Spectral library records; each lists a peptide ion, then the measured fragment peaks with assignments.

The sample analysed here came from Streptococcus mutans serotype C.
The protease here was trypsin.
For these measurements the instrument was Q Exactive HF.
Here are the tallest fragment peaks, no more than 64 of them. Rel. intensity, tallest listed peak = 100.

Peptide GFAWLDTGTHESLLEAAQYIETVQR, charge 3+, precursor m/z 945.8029
200.103	10	internal AQ
205.097	24	b2
212.102	5	?
215.908	6	?
230.128	7	?
243.133	8	internal LE
249.159	5	?
258.124	14	b3-H2O
271.139	5	internal AAQ
276.134	23	b3
286.150	9	y2-NH3
303.177	17	y2
402.245	13	y3
434.216	12	a4
462.212	12	b4
503.292	40	y4
509.769	7	y8-H2O^2
547.306	7	a5
575.297	9	b5
632.336	58	y5
708.331	5	b13^2
727.340	5	?
745.419	78	y6
778.934	9	?
823.357	8	?
841.365	11	?
891.452	5	y7-NH3
908.482	100	y7
936.441	7	?
954.451	13	?
968.465	6	?
1018.526	7	y8-H2O
1019.514	19	y8-NH3
1036.541	62	y8
1039.519	5	?
1067.534	6	?
1083.496	11	?
1090.550	5	y9-NH3
1107.579	49	y9
1109.571	6	?
1122.523	5	?
1154.531	9	?
1178.613	43	y10
1187.602	6	y21^2
1196.583	12	?
1211.566	6	?
1215.543	8	b11
1225.573	7	?
1253.603	5	?
1267.615	8	?
1273.711	7	?
1302.576	12	b12
1307.657	32	y11
1382.647	5	?
1397.655	7	b13-H2O
1415.659	18	b13
1420.741	14	y12
1453.703	7	?
1528.740	12	b14
1620.847	9	y14
1657.785	10	b15
1728.819	7	b16
1799.883	9	?
1800.858	8	?
How sure: firm

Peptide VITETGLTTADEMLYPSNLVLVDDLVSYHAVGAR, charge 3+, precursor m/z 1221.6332
281.121	4	?
296.198	5	b3-H2O
299.133	16	internal PSN
303.179	22	y3
314.134	7	internal TET-H2O
332.145	6	internal TET
355.197	4	?
371.159	5	?
371.225	4	?
376.116	7	internal DEM
379.139	4	?
384.221	5	?
402.245	7	y4
412.218	20	internal PSNL
425.239	4	b4-H2O
460.473	4	?
473.280	13	y5
484.239	6	?
489.196	5	?
502.247	6	?
511.286	16	internal PSNLV
583.304	16	b6-H2O
585.285	4	?
601.319	12	b6
610.343	24	y6
624.370	7	internal PSNLVL
674.346	5	?
696.388	6	b7-H2O
726.311	5	?
757.904	5	y14^2
773.407	5	y7
860.440	38	y8
861.431	17	?
959.497	21	y9
1013.032	20	y19^2
1072.592	24	y10
1094.555	17	y20^2
1187.621	31	y11
1188.603	19	y33^3
1302.645	64	y12
1401.714	48	y13
1403.687	6	?
1514.795	65	y14
1516.768	13	?
1613.848	35	y15
1726.925	6	y16
1842.038	5	?
1927.987	5	y18
2006.997	4	?
2008.038	6	y19-NH3
2025.073	100	y19
2027.049	35	?
2028.100	5	?
2188.129	14	y20
2190.082	11	?
2302.106	5	?
How sure: good

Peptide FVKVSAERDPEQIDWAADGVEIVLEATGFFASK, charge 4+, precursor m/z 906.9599
303.645	17	?
303.687	54	?
305.182	49	y3
341.147	9	?
342.204	8	internal VEI
452.250	51	y4
599.315	13	y5
656.340	100	y6
693.843	10	b12^2
757.388	78	y7
807.903	38	b14^2
810.413	8	y8-H2O
828.424	87	y8
900.950	15	b15^2
936.460	32	b16^2
936.973	29	?
939.453	14	y9-H2O
940.468	9	?
957.466	96	y9
971.970	29	b17^2
989.490	9	?
1029.492	10	b18^2
1029.993	30	?
1032.552	9	b9
1058.003	64	b19^2
1070.547	98	y10
1099.522	9	?
1108.042	29	?
1169.604	40	y11
1172.067	68	b21^2
1229.093	33	?
1240.569	9	?
How sure: firm